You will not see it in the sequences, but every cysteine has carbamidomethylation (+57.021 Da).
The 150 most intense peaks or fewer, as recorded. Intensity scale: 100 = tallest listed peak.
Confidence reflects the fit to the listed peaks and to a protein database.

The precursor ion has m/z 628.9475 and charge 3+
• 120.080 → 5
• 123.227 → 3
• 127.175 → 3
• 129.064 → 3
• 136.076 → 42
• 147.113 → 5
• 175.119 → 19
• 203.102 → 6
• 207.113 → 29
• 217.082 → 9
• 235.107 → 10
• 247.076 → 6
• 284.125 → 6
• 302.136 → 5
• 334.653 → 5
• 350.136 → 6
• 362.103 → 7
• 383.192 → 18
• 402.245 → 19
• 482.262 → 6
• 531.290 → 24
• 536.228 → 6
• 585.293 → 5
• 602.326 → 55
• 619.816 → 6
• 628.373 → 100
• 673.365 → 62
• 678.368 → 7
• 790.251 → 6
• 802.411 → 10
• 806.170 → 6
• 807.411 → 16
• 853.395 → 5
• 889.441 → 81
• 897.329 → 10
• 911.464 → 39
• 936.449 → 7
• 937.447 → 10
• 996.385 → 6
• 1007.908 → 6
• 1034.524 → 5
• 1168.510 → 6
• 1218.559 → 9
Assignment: AYDSVMDDVSEAAEQVR (very high)
Formula: C77H121N21O32S
Precursor error: -0.0 ppm
Cleavages seen: 12 of 16
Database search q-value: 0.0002
From protein: Uncharacterized protein LOC113494126 isoform X1 (LOC113494126, A0A7E5VIJ3)
Protein positions: 6843-6859
Residues whose order the peaks leave open: A1-Y2, S4-V5, Q15-V16
Identified fragments:
136.076,imm(Y)
175.119,y1
207.113,a2
217.082,int. SE
235.107,b2
247.076,int. MD
284.125,int. DSV-H2O
302.136,int. DSV
350.136,b3
362.103,int. MDD
402.245,y3
531.290,y4
536.228,b5
585.293,y5-NH3
602.326,y5
673.365,y6
802.411,y7
889.441,y8
897.329,b8
996.385,b9
1218.559,y11

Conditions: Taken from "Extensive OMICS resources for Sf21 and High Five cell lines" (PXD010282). Species listed for the study: Spodoptera frugiperda and Trichoplusia ni. Experimental condition: strain: High Five; material: cells; extract: tryptic peptides, high pH reversed-phase prefractionated; method: MaxQuant Andromeda peak list, HCD FTMS. Cleaved with trypsin. Charge deconvolution was applied to those fragments whose charge was readable.